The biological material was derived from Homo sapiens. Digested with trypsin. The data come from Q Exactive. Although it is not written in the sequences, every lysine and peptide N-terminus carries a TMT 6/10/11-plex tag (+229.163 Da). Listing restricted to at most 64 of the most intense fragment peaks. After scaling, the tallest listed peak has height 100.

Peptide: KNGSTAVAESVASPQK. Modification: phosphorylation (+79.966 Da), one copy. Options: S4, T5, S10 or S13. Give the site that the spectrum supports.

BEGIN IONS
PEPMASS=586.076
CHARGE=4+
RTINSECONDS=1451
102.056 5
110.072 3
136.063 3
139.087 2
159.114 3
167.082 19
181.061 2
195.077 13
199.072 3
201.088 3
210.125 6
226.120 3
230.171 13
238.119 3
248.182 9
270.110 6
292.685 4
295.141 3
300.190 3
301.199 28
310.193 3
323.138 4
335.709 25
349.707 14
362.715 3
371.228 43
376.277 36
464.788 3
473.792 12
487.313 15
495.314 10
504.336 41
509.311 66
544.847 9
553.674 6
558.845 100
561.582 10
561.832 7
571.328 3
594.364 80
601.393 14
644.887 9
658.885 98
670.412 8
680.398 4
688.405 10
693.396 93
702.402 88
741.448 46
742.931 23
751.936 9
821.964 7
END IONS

It is on S13, making the peptide KNGSTAVAESVAS(+79.97)PQK. Take b10^2 at 702.402 and b11^2 at 751.936: this evidence fits S13 and not S10. For b7^2 at 558.845, b9^2 at 658.885 and b10^2 at 702.402, S13 gives a match and placement on T5 gives none. Putting the modification on S13 matches b7^2 at 558.845, b9^2 at 658.885 and b10^2 at 702.402; putting it on S4 does not.

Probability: 0.99
Fragment annotation:
- y1, 376.277
- y2, 504.336
- y3, 601.393
- y3^2, 301.199
- b5^2, 473.792
- b6^2, 509.311
- b7^2, 558.845
- b8^2, 594.364
- b9^2, 658.885
- b10^2, 702.402
- b11^2, 751.936
- y2-NH3, 487.313
- y3-NH3^2, 292.685
- y4-H3PO4, 670.412
- y4-H3PO4^2, 335.709
- y5-H3PO4, 741.448
- y5-H3PO4^2, 371.228
- b5-H2O^2, 464.788
- b10-H2O^2, 693.396
- b11-H2O^2, 742.931
- b13-H3PO4^2, 821.964
- parent-H3PO4^4, 561.582
- AE internal, 201.088
- PQ internal, 226.120
- E immonium, 102.056
- tag ion, 230.171
- parent-H3PO4^4 13C, 561.832